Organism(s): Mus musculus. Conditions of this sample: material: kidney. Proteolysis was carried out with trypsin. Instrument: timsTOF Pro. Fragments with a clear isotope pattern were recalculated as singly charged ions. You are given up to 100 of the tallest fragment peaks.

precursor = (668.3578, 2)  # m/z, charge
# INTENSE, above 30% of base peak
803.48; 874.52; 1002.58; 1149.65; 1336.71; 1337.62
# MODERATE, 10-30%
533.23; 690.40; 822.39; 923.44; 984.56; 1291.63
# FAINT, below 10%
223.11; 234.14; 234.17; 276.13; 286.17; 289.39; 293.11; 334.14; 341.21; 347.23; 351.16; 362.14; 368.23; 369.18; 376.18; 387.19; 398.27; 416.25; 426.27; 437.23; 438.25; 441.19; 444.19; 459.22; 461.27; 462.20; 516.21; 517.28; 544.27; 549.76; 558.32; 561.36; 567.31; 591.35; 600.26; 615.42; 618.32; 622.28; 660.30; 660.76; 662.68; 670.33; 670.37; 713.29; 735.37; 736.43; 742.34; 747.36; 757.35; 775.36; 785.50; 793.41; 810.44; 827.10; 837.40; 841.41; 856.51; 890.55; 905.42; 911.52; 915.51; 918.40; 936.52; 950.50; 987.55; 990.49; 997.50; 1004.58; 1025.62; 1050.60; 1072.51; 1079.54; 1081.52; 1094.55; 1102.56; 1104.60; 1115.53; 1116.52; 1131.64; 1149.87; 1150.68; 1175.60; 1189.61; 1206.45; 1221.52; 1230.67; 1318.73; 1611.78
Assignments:
347.23	y3
561.36	y4
690.40	y5
803.48	y6
874.52	y7
1002.58	y8
1149.65	y9
334.14	b3
462.20	b4
533.23	b5
775.36	b7
1102.56	b9
1189.61	b10
856.51	y7-H2O
984.56	y8-H2O
1131.64	y9-H2O
444.19	b4-H2O
516.21	b5-NH3
757.35	b7-H2O
747.36	a7
276.13	internal FQ
Candidate peptides:
  DAFQALEK[hydroxyisobutyryl]LSK 90%
Chemical formula: C60H98N14O20 | Calculated mass: 1334.7082 Da | Precursor error: -5.3 ppm | Share of listed intensity explained: 49% | Bonds covered: 9 of 10 | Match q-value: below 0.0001 | Protein's organism: Mus musculus | Precursor neutral mass: 1334.701 Da | Residues the ladder does not order: D1-A2